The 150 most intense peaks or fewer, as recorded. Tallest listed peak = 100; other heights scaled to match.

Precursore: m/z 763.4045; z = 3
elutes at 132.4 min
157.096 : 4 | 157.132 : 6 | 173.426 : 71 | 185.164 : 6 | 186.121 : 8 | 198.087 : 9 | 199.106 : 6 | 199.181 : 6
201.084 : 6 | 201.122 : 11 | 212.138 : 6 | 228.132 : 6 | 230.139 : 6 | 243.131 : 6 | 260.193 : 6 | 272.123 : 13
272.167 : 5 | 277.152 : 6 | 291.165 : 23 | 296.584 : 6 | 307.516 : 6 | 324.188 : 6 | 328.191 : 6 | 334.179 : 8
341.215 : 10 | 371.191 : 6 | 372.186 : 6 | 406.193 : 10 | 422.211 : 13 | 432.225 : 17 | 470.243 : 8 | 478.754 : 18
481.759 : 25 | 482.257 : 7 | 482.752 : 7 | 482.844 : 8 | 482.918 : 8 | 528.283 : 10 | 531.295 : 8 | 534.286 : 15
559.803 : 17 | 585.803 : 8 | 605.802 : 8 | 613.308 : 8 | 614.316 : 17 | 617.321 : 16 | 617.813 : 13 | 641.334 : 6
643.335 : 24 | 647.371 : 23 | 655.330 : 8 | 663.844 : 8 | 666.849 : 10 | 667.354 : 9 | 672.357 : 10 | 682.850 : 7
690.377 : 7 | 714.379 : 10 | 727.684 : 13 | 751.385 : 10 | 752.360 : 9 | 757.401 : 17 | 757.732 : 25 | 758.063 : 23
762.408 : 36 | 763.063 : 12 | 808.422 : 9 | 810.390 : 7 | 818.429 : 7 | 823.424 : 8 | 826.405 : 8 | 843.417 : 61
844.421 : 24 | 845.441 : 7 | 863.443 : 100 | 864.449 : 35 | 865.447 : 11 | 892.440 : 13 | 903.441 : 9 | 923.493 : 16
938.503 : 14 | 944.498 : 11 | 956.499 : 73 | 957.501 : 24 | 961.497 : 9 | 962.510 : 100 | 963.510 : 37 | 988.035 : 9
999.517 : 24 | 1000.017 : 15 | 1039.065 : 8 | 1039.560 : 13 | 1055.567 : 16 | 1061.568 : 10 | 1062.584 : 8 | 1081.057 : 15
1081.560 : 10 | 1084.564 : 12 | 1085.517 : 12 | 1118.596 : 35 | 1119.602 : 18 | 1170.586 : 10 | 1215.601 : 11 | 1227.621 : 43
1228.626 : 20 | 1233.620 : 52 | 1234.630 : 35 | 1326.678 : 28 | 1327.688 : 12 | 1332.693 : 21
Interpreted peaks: int. GV (157.096), y2-H2O (186.121), int. AE (201.084), int. VT (201.122), int. EL (243.131), int. VDG (272.123), y3 (291.165), y6 2+ (324.188), int. GLAE (371.191), b3 (372.186), y4 (406.193), b8 2+ (422.211), y8 2+ (432.225), b9-NH3 2+ (470.243), b9 2+ (478.754), y9 2+ (481.759), y9 2+ isotope (482.257), b10 2+ (528.283), y10 2+ (531.295), y5 (534.286), y11 2+ (559.803), b11 2+ (585.803), b12-NH3 2+ (605.802), b12 2+ (614.316), y12 2+ (617.321), b6 (643.335), y6 (647.371), b13-NH3 2+ (655.330), b13 2+ (663.844), y13 2+ (666.849), y13 2+ isotope (667.354), b7 (714.379), prec-H2O 3+ (757.401), prec-H2O 3+ isotope (757.732), prec-H2O 3+ 2nd isotope (758.063), y16 2+ (823.424), b8 (843.417), b8 isotope (844.421), y8-H2O (845.441), y8 (863.443), y8 isotope (864.449), y8 2nd isotope (865.447), b9-H2O (938.503), y9-H2O (944.498), b9 (956.499), b9 isotope (957.501), y9 (962.510), y9 isotope (963.510), b19 2+ (999.517), b19 2+ isotope (1000.017), b10 (1055.567), y10 (1061.568), y11 (1118.596), y11 isotope (1119.602), b11 (1170.586), y12-H2O (1215.601), b12 (1227.621), b12 isotope (1228.626), y12 (1233.620), y12 isotope (1234.630), b13 (1326.678), b13 isotope (1327.688), y13 (1332.693)
Proposed peptides: {"KENTGLAELVDGVVTDLKDSGK": "very high"}
Mods: none
Molecular formula: C97H166N26O37
Precursor error: +0.4 ppm
Explained intensity: 72%
Bonds covered: 14 of 21
Species: [Clostridium] asparagiforme
Stretches of unproven order: K1-N3, T4-L6, T15-D16, S20-K22

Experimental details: Recorded for this sample: material: cell lysate; treatment: vehicle (DMSO); time: 4 h. Enzyme: trypsin. Tandem mass spectra were obtained on Orbitrap Fusion.